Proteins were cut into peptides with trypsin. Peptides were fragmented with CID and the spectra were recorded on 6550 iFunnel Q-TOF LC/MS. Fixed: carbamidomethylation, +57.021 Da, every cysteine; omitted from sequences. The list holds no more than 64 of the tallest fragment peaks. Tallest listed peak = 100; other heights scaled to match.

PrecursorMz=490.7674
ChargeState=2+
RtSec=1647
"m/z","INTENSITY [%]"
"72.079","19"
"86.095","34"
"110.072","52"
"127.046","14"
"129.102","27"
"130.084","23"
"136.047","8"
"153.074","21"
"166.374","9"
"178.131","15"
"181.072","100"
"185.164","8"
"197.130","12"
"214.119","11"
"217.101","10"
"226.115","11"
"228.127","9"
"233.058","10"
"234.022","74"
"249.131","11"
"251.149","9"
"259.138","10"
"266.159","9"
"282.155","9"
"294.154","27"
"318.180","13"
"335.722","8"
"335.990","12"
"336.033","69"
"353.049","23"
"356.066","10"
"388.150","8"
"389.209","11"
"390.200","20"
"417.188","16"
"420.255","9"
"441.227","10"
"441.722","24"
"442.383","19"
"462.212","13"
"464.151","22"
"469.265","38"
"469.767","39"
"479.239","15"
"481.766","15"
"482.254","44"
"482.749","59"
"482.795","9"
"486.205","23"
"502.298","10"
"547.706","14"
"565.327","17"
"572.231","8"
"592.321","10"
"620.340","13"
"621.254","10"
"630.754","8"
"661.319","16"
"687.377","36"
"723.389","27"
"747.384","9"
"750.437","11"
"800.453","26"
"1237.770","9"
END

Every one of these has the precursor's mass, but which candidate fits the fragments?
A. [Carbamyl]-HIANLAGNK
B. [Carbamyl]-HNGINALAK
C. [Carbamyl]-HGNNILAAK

It is A, [Carbamyl]-HIANLAGNK. b and y ions matched to peaks: 9 for A, 2 for B and 2 for C.

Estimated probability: 0.85
Peak annotations: {"318.180": "y3", "389.209": "y4", "502.298": "y5", "687.377": "y7", "800.453": "y8", "181.072": "b1", "294.154": "b2", "479.239": "b4", "592.321": "b5", "129.102": "y1-H2O", "130.084": "y1-NH3", "462.212": "b4-NH3", "153.074": "a1", "266.159": "a2", "481.766": "p-H2O++", "482.254": "p-NH3++", "86.095": "imm L/I", "110.072": "imm H"}